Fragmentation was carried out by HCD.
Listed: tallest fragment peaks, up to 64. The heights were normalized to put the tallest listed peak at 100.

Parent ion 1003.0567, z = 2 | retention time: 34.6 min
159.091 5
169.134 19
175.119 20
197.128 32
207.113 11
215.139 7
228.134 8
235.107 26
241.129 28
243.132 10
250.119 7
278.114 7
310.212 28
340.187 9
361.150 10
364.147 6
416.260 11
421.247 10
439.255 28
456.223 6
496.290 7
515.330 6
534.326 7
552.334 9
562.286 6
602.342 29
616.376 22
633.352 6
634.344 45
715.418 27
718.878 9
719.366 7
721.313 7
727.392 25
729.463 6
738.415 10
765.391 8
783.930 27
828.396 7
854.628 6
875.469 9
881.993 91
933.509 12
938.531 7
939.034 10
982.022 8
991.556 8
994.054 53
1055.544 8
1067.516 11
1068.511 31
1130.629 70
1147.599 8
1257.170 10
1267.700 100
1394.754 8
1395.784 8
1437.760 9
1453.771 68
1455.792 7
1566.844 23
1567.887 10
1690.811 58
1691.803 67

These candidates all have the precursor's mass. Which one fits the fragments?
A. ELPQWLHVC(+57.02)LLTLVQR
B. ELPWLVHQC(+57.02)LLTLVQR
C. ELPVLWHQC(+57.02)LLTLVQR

C, which is ELPVLWHQC(+57.02)LLTLVQR.

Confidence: 99%
Peak labels:
175.12 y1
515.33 y4
616.38 y5
729.46 y6
1130.63 y9
1267.70 y10
634.34 y10²⁺
1453.77 y11
727.39 y11²⁺
1566.84 y12
783.93 y12²⁺
881.99 y14²⁺
938.53 y15²⁺
243.13 b2
340.19 b3
439.26 b4
552.33 b5
738.42 b6
875.47 b7
718.88 y11-NH3²⁺
421.25 b4-H2O
534.33 b5-H2O
215.14 a2
994.05 parent-H2O²⁺
169.13 int PV-CO
197.13 int PV
228.13 int VQ
310.21 int LPV
496.29 int PVLW
633.35 int PVLWH
159.09 immonium W
939.03 y15²⁺+i